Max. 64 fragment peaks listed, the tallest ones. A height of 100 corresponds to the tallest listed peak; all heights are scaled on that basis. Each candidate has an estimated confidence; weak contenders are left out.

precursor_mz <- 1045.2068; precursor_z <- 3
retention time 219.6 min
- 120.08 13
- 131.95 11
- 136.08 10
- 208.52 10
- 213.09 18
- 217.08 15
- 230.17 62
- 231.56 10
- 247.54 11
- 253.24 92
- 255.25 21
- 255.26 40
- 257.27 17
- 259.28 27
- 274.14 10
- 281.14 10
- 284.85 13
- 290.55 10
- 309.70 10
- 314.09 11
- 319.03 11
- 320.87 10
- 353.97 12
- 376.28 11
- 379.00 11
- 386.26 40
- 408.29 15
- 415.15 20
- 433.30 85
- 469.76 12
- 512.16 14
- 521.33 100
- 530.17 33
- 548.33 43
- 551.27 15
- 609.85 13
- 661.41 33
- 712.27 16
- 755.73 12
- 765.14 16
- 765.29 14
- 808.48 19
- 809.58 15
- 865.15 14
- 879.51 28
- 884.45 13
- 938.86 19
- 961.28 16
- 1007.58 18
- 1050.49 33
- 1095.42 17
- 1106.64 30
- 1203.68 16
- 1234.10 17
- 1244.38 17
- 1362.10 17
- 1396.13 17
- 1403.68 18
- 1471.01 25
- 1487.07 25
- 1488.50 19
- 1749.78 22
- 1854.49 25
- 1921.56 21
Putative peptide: YK[TMT6plex]PDSDDLSEEAVTTFVQAFLDGK[TMT6plex] (confidence 90%)
PTMs: a TMT 6/10/11-plex tag on K2 and a TMT 6/10/11-plex tag on K24
Elemental formula: C135[13C]8H219N29[15N]2O47
Monoisotopic mass: 3132.5909 Da
Error: +2.5 ppm
Share of listed intensity explained: 39%
Neutral mass: 3132.599 Da
Residues whose order the peaks leave open: Y1-K2, D4-D7, L8-F16
Annotated peaks: b2 (521.33), y2 (433.30), whole tag (230.17), y3 (548.33), internal PDSDD (530.17), y4 (661.41), b7 (1050.49), y8 (1106.64), y6 (879.51), internal PDSD (415.15), y5 (808.48), y7 (1007.58), immonium F (120.08), y1 (376.28), b3^2+ (309.70), immonium Y (136.08)

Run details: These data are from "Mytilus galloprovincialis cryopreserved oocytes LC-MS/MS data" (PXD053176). Source species: Mytilus galloprovincialis. Experimental condition: material: oocytes; multiplexed conditions: seawater control, DMSO 1.5 M, ethylene glycol 1.5 M, each cryoprotectant with flash freezing or monitored slow freezing; fraction: 6. The protease used was trypsin. The instrument was LTQ Orbitrap Elite.